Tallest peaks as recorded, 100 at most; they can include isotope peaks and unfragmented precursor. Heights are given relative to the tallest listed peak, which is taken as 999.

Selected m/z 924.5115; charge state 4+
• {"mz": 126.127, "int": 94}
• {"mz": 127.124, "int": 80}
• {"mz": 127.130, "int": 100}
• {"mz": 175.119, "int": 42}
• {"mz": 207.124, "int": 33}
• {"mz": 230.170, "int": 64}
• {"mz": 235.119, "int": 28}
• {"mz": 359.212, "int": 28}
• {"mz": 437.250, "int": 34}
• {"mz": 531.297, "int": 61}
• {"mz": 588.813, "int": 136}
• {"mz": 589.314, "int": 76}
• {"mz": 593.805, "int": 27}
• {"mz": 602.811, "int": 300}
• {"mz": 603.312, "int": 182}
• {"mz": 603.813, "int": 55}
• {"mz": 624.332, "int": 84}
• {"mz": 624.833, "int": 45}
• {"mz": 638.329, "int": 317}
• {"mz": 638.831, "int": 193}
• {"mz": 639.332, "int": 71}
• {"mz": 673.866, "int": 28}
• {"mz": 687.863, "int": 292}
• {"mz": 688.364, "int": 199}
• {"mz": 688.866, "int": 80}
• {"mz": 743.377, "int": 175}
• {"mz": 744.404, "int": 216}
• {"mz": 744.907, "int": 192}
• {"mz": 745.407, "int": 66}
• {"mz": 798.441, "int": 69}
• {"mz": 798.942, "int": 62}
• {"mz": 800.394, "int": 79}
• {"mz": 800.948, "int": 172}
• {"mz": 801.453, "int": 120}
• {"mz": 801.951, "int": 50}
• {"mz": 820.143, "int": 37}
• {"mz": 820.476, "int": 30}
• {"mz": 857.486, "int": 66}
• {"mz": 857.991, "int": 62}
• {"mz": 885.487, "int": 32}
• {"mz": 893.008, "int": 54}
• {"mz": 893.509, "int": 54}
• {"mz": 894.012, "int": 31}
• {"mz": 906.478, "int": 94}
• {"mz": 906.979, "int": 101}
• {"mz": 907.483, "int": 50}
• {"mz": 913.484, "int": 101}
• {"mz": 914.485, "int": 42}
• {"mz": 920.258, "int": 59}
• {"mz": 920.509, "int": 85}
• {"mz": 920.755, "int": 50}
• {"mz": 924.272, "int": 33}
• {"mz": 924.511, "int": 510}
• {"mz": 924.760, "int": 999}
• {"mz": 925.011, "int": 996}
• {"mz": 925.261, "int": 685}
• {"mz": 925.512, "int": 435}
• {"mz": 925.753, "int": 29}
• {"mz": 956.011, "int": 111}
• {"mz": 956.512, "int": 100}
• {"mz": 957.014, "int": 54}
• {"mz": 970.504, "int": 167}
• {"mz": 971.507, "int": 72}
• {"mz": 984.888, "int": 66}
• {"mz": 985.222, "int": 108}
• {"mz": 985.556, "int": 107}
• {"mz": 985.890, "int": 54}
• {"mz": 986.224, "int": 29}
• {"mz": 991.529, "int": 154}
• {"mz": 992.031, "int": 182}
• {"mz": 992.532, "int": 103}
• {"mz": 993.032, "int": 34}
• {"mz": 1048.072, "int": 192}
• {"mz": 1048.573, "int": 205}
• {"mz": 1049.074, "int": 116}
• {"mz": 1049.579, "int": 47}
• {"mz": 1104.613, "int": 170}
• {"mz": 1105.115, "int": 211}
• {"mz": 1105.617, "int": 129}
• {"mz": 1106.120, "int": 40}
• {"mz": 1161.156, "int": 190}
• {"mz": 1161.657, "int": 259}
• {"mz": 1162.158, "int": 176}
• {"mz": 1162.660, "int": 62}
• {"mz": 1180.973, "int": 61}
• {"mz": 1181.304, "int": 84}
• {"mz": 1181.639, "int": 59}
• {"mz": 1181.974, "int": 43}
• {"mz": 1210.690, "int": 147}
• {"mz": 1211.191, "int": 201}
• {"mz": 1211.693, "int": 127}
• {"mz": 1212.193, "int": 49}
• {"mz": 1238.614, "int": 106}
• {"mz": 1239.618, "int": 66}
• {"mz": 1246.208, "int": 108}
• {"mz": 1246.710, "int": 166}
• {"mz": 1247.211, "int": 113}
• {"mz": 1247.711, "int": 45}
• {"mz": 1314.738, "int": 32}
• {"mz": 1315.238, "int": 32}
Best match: [+229.1629]-EATPDGLGPHAVLLLAVSEK[+229.1629]PFQQATEYVR
Confidence: 0.99
Theoretical neutral mass: 3694.0136 Da; Cleavages seen: 19 of 29; Protein: alcohol dehydrogenase (CTHT_0004620, G0RXX4); Protein positions: 237-266; Species: Chaetomium thermophilum; Order not fixed by the main ion series: A2-T3, P4-D5, S18-E19, P21-E27, Y28-V29
Peak assignments: 126.127 = reporter; 127.124 = reporter; 127.130 = reporter; 175.119 = y_1; 207.124 = internal-PH-CO; 230.170 = intact tag; 235.119 = internal-PH; 359.212 = b_1; 437.250 = y_3; 531.297 = b_3; 593.805 = b_10-H2O++; 602.811 = b_10++; 603.312 = b_10++ 13C; 603.813 = b_10++ 13C2; 638.329 = b_11++; 638.831 = b_11++ 13C; 639.332 = b_11++ 13C2; 687.863 = b_12++; 688.364 = b_12++ 13C; 688.866 = b_12++ 13C2; 743.377 = b_5; 744.404 = b_13++; 744.907 = b_13++ 13C; 745.407 = b_13++ 13C2; 798.441 = y_11++; 798.942 = y_11++ 13C; 800.394 = b_6; 800.948 = b_14++; 801.453 = b_14++ 13C; 801.951 = b_14++ 13C2; 857.486 = b_15++; 857.991 = b_15++ 13C; 885.487 = a_7; 893.008 = b_16++; 893.509 = b_16++ 13C; 894.012 = b_16++ 13C2; 906.478 = y_13++; 906.979 = y_13++ 13C; 907.483 = y_13++ 13C2; 913.484 = b_7; 914.485 = b_7 13C; 920.258 = precursor-NH3++++; 920.509 = precursor-NH3++++ 13C; 920.755 = precursor-NH3++++ 13C2; 924.511 = precursor++++; 924.760 = precursor++++ 13C; 925.011 = precursor++++ 13C2; 925.261 = precursor++++ 13C3; 956.011 = y_14++; 956.512 = y_14++ 13C; 957.014 = y_14++ 13C2; 970.504 = b_8; 971.507 = b_8 13C; 984.888 = y_25+++; 985.222 = y_25+++ 13C; 985.556 = y_25+++ 13C2; 985.890 = y_25+++ 13C3; 991.529 = y_15++; 992.031 = y_15++ 13C; 992.532 = y_15++ 13C2; 993.032 = y_15++ 13C3; 1048.072 = y_16++; 1048.573 = y_16++ 13C; 1049.074 = y_16++ 13C2; 1049.579 = y_16++ 13C3; 1104.613 = y_17++; 1105.115 = y_17++ 13C; 1105.617 = y_17++ 13C2; 1106.120 = y_17++ 13C3; 1161.156 = y_18++; 1161.657 = y_18++ 13C; 1162.158 = y_18++ 13C2; 1162.660 = y_18++ 13C3; 1210.690 = y_19++; 1211.191 = y_19++ 13C; 1211.693 = y_19++ 13C2; 1212.193 = y_19++ 13C3; 1238.614 = y_10; 1239.618 = y_10 13C; 1246.208 = y_20++; 1246.710 = y_20++ 13C; 1247.211 = y_20++ 13C2; 1247.711 = y_20++ 13C3; 1314.738 = y_21++; 1315.238 = y_21++ 13C

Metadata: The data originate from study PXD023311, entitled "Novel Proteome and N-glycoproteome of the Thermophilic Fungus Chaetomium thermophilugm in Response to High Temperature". Species: Thermochaetoides thermophila. The sample: strain: CGMCC 3.17990; material: mycelium; medium: CCM medium; time: 3 days growth; temperature: 30, 50 and 55 °C mixed in one TMT set; fraction: 1. The protease here was trypsin. Acquisition details: instrument Q Exactive Plus, fragmentation HCD.